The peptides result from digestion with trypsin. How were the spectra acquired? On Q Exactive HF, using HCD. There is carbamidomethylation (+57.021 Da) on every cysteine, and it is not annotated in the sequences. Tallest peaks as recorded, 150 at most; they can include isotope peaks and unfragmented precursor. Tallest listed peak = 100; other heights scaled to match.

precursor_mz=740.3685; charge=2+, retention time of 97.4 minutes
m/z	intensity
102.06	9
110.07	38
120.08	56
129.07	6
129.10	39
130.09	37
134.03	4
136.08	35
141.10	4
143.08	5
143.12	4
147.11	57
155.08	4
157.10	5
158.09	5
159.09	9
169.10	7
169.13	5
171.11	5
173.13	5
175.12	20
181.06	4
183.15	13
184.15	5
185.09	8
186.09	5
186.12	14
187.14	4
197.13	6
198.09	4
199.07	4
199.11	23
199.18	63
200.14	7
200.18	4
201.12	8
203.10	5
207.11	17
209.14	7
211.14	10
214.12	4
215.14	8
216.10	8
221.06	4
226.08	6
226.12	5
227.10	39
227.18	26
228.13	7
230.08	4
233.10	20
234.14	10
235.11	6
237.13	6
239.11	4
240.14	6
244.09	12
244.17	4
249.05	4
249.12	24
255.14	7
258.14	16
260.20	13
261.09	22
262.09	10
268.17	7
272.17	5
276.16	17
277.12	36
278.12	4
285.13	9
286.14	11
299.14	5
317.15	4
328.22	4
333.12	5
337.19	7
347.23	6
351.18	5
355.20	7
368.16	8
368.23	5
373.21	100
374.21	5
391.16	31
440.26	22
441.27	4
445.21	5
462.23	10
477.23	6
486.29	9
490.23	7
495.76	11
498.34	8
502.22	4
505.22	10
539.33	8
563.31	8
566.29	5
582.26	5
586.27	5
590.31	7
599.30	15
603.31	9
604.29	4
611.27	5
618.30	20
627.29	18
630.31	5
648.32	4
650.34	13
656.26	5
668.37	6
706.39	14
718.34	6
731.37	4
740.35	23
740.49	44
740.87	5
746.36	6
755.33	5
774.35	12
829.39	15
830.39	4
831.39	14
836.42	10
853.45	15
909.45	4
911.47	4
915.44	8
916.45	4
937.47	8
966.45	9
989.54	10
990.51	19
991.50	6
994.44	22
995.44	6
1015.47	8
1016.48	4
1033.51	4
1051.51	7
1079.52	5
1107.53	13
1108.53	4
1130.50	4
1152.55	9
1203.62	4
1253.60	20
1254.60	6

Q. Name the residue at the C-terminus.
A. Lysine (K).

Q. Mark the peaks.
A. 147.11 = y1 +K, 276.16 = y2 +E, 373.21 = y3 +P, 486.29 = y4 +L, 706.39 = y6 +GY, 853.45 = y7 +F, 990.51 = y8 +H, 495.76 = y8^2+, 1203.62 = y10 +NV, 277.12 = b2 +FE, 391.16 = b3 +N, 490.23 = b4 +V, 627.29 = b5 +H, 774.35 = b6 +F, 994.44 = b8 +GY, 1107.53 = b9 +L, 129.10 = y1-H2O, 130.09 = y1-NH3, 258.14 = y2-H2O, 355.20 = y3-H2O, 836.42 = y7-NH3, 249.12 = a2, 462.23 = a4, 599.30 = a5, 966.45 = a8, 731.37 = parent-H2O^2+, 183.15 = int(LP-CO), 186.12 = int(NV-CO), 199.11 = int(PE-CO), 209.14 = int(VH-CO), 211.14 = int(LP), 214.12 = int(NV), 216.10 = int(EN-CO), 226.08 = int(EN-H2O), 227.10 = int(PE), 237.13 = int(VH), 244.09 = int(EN), 285.13 = int(HF), 351.18 = int(NVH), 368.16 = int(FGY), 505.22 = int(HFGY), 102.06 = imm E, 110.07 = imm H, 120.08 = imm F, 136.08 = imm Y, 374.21 = y3 isotope, 995.44 = b8 isotope, 1108.53 = b9 isotope

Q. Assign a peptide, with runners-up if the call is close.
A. FENVHFGYLPEK [near certain, 99%]

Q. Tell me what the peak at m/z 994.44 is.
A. m/z 994.44 is identified as b8, representing the first 8 residues (FENVHFGY), charge 1+.